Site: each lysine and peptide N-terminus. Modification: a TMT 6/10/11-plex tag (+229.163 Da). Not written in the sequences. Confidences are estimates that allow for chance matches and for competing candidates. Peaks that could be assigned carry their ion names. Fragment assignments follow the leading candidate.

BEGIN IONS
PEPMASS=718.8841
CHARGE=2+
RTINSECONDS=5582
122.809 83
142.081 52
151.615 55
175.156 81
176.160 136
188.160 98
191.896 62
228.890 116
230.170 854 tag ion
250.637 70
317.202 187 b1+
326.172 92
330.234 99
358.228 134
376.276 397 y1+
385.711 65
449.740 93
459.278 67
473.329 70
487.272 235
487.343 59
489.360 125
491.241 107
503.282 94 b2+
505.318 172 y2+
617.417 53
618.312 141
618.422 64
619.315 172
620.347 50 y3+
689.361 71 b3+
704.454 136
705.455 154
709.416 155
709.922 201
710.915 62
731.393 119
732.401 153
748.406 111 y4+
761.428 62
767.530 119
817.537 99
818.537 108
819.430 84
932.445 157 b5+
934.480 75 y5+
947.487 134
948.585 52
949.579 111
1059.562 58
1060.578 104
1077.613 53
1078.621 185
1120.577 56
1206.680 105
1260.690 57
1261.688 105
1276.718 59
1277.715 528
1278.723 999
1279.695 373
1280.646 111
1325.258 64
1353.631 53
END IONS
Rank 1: SWWQDEK - very likely, 90%
PTMs: only the fixed ones | Molecular formula: C61[13C]8H99N13[15N]2O18 | Monoisotopic mass: 1435.7502 Da | Intensity explained: 24%
Likely co-fragmented peptide: QEMLSQLK (2+, m/z 717.92): b2+ 487.272, y2+ 489.360, y3+ 617.417, b3+ 618.312, y4+ 704.454, b4+ 731.393, y5+ 817.537, y7+ 1077.613

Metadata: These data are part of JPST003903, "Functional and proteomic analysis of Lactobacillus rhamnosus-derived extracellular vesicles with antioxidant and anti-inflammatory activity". The sample comes from Lacticaseibacillus rhamnosus. The sample: strain: BS-Pro-8 (KCTC 15876BP); material: bacterial vesicles (extracellular vesicles and cell-derived vesicles, pooled); method: TMT 6-plex, nano-LC C18, Orbitrap Exploris 480; tmt channels: extracellular vesicles and cell-derived vesicles. The peptides result from digestion with trypsin. Fragmentation | HCD.